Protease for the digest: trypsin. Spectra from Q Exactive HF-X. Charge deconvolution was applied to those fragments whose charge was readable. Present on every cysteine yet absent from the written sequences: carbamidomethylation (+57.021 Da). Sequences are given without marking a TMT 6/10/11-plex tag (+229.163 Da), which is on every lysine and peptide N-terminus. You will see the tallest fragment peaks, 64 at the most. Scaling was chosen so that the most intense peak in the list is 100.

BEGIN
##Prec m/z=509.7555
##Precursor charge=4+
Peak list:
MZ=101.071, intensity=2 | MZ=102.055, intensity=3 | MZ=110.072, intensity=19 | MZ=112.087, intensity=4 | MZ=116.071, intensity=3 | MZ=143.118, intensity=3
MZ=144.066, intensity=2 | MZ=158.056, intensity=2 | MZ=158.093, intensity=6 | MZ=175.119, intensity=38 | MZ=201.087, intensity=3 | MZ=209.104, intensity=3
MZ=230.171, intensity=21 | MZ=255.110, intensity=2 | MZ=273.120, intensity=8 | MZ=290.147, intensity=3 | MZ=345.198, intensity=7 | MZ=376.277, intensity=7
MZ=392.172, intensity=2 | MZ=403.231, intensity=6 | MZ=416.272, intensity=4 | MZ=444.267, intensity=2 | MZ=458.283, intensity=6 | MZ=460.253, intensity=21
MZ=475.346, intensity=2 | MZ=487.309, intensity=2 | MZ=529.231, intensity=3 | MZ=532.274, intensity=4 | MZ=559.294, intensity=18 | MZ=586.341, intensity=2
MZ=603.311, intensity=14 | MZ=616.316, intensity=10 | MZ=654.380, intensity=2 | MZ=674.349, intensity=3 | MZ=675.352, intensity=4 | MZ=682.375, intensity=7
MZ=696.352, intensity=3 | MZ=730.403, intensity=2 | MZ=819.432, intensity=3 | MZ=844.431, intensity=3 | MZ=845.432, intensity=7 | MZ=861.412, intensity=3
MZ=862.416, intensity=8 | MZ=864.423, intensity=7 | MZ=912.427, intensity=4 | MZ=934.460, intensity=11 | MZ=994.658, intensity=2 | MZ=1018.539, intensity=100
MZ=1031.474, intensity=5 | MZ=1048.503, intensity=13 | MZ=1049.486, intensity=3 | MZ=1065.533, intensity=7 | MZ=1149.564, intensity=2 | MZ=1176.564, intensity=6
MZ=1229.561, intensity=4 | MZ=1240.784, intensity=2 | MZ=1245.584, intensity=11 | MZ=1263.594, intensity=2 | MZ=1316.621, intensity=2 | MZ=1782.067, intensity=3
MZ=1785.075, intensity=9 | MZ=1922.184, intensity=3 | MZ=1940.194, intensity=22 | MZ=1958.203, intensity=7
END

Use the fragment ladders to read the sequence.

The precursor ion at m/z 509.7555 carries charge 4+, so its neutral mass is 2034.993 Da.

y-ion series, C-terminus onward, starting at 19.018 (water plus a proton):
y1 175.119: +156.101 = R
y2 290.147: +115.028 = D
y3 403.231: +113.084 = L/I
y4 532.274: +129.043 = E
y5 603.311: +71.037 = A
MH+ - last y ion: 1432.69 = unidentified residues

The b-ion series, read from the N-terminus, with a start of 1.007 (one proton):
b2 458.283: +457.276 = tentatively D + L/I, or E + V, or M + P, after taking off the terminal +229.16, order unknown
b4 682.375: +224.092 = tentatively H + S, order unknown
b5 819.432: +137.057 = H
b6 934.460: +115.028 = D
b7 1048.503: +114.043 = N
b8 1176.564: +128.061 = Q
b9 1263.594: +87.030 = S

Across the two ladders, b 1263.594 to the complement of y 603.311: 170.10 = tentatively A + V, or G + L/I, order unknown

Partial sequence: (457.276 Da)(224.092 Da)HDNQS(170.10 Da)AELDR. Leu and Ile weigh the same, so both are written L.

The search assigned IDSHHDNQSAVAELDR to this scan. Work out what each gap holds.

- (+229.16)-ID: calculated 457.274, observed 457.276
- SH: calculated 224.091, observed 224.092
- AV: calculated 170.106, observed 170.10
The whole peptide comes to 2034.992 Da, against 2034.993 measured.

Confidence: firm, 98%
Fragment assignments: 101.071 (Q immonium), 102.055 (E immonium), 110.072 (H immonium), 112.087 (R-NH3 immonium), 158.093 (y1-NH3), 175.119 (y1), 230.171 (intact tag), 273.120 (y2-NH3), 290.147 (y2), 403.231 (y3), 458.283 (b2), 532.274 (y4), 603.311 (y5), 654.380 (a4), 682.375 (b4), 819.432 (b5), 934.460 (b6), 1031.474 (b7-NH3), 1048.503 (b7), 1176.564 (b8), 1245.584 (b9-H2O), 1263.594 (b9), 1316.621 (b10-H2O)